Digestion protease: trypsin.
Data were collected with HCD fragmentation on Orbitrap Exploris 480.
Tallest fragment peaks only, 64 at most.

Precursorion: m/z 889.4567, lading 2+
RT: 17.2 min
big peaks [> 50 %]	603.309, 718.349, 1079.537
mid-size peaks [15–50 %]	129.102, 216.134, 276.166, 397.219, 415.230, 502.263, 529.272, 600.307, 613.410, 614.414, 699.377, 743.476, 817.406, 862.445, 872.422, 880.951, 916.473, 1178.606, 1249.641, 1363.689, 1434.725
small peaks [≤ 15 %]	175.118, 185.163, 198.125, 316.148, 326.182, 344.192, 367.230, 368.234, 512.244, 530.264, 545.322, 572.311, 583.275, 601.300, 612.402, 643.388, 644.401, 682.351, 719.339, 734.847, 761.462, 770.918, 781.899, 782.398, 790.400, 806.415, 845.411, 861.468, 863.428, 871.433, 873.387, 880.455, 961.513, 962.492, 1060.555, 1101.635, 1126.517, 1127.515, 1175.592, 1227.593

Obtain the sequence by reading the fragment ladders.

The precursor m/z of 889.4567 at charge 2+ translates to a neutral mass of 1776.899 Da.

y series, reading in from the C-terminus, initial value water plus a proton (19.018):
y1 175.118: +156.100 = R
y2 276.166: +101.048 = T
y4 502.263: +226.097 = a gap (could be E + P, in either order)
y5 603.309: +101.046 = T
y6 718.349: +115.040 = D
y7 817.406: +99.057 = V
y8 916.473: +99.067 = V
y9 1079.537: +163.064 = Y
y10 1178.606: +99.069 = V
y11 1249.641: +71.035 = A
y12 1363.689: +114.048 = N
y13 1434.725: +71.036 = A
From the final y ion to the whole peptide (MH+): 343.18 = residues not identified by this step

b ladder (N-terminus first), start = proton (1.007):
b ion 344.192: +343.185 = residues not identified by this step
b ion 415.230: +71.038 = A
b ion 529.272: +114.042 = N
b ion 600.307: +71.035 = A
b ion 699.377: +99.070 = V
b ion 862.445: +163.068 = Y
b ion 961.513: +99.068 = V
b ion 1175.592: +214.079 = a gap (could be D + V, in either order)

So far the sequence reads <343.185>ANAVYVVDT<226.097>TR, with masses in place of the unread parts.

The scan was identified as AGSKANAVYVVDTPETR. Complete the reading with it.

The gap of 343.185 is AGSK, calculated 343.186.
The gap of 226.097 is PE, calculated 226.095.
Calculated mass 1776.901 Da; observed 1776.899 Da.

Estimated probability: 99%
Fragment ions: {"175.118": "y1", "198.125": "int SK-H2O", "216.134": "int SK", "276.166": "y2", "316.148": "int VDT", "326.182": "b4-H2O", "344.192": "b4", "397.219": "b5-H2O", "415.230": "b5", "502.263": "y4", "512.244": "b6-NH3", "529.272": "b6", "572.311": "a7", "583.275": "b7-NH3", "600.307": "b7", "603.309": "y5", "682.351": "y12++", "699.377": "b8", "718.349": "y6", "781.899": "y14++", "782.398": "y14++ isotope", "817.406": "y7", "845.411": "b9-NH3", "862.445": "b9", "880.455": "precursor-H2O++", "880.951": "precursor-NH3++", "916.473": "y8", "961.513": "b10", "1079.537": "y9", "1175.592": "b12", "1178.606": "y10", "1249.641": "y11", "1363.689": "y12", "1434.725": "y13"}